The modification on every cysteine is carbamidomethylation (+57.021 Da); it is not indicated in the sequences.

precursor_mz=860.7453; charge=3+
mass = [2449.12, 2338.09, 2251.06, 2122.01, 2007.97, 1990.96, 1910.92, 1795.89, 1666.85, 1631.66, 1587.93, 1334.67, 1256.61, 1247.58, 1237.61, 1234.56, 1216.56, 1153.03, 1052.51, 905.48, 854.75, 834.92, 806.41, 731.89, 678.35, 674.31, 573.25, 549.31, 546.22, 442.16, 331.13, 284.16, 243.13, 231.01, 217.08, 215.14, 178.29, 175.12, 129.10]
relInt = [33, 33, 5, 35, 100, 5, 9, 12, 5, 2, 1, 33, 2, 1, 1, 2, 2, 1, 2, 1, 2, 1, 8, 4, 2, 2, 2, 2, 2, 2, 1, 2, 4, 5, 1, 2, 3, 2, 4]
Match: IT(fo)SENPDEGFKPSSGTVQELNFR
Confidence: 50%
Other contenders: ITS(fo)ENPDEGFKPSSGTVQELNFR 25%; (fo)-ITSENPDEGFKPSSGTVQELNFR 10%; anything else 15%
Precursor neutral mass: 2579.214 Da
Fragment matches for the leading candidate: 175.12: y1, 549.31: y4, 678.35: y5, 806.41: y6, 905.48: y7, 1237.61: y11, 1334.67: y12, 731.89: y13^2, 1666.85: y15, 1795.89: y16, 1910.92: y17, 2007.97: y18, 2122.01: y19, 2251.06: y20, 2338.09: y21, 243.13: b2, 573.25: b5, 1990.96: y18-NH3, 1052.51: y19-H2O^2, 2449.12: y22-H2O, 215.14: a2, 854.75: precursor-H2O^3, 217.08: int(T(fo)S), 331.13: int(SEN), 546.22: int(PDEGF), 674.31: int(PDEGFK)

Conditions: The sample originates from Mus musculus. Experimental condition: material: CD4+ effector T cells; extract: Strep-Tactin affinity purification of PD-1 complexes. The digesting enzyme was trypsin. Mass spectrometer: Orbitrap Fusion Lumos. The peak lists were processed by MaxQuant, which moves fragments of known charge to their 1+ m/z.